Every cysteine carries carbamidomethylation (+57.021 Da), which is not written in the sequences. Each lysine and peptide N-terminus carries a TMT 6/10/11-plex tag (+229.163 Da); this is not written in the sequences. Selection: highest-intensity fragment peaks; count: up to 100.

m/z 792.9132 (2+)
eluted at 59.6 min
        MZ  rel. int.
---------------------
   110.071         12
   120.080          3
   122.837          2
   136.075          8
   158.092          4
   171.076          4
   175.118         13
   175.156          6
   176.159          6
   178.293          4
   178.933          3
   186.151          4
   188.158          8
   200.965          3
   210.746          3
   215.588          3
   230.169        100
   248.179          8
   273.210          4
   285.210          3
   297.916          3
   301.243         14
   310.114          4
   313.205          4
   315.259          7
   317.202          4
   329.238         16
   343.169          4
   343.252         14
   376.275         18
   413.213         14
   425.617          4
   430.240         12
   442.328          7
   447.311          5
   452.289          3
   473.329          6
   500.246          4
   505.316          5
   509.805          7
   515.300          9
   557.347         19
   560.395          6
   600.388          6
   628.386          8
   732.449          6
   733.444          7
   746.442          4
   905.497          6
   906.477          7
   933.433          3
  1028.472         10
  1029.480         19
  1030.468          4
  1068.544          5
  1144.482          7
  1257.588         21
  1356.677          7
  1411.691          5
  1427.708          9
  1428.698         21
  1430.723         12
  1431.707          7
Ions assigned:
y1 +R	175.118
y4 +PGT	430.240
y9	1028.472
b1 +V	329.238
b2 +L	442.328
b3 +D	557.347
b4 +A	628.386
b6 +SW[+3.9949]	905.497
b7 +Y	1068.544
y1-NH3	158.092
y4-NH3	413.213
y5-NH3	500.246
a1	301.243
a4	600.388
immonium Y	136.075
intact tag	230.169
Top candidate: VLDASW[+3.9949]YSPGTR
Probability correct: 85%
PTMs: oxidation to kynurenine on W6
Elemental formula: C68[13C]4H110N17[15N]O22
Calculated monoisotopic mass: 1583.8147 Da
Precursor error: -1.8 ppm
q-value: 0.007
Measured neutral mass: 1583.812 Da
Order not shown by the fragments: S5-W6, P9-T11

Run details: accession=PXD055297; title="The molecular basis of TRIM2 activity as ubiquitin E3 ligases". Organisms in this study: Homo sapiens and Mus musculus. Experimental condition: method: TMT isobaric labelling, high pH reversed-phase fractionation, nanoLC-MS/MS DDA; fraction: fraction 3. Digestion was done with trypsin. Ions fragmented via HCD.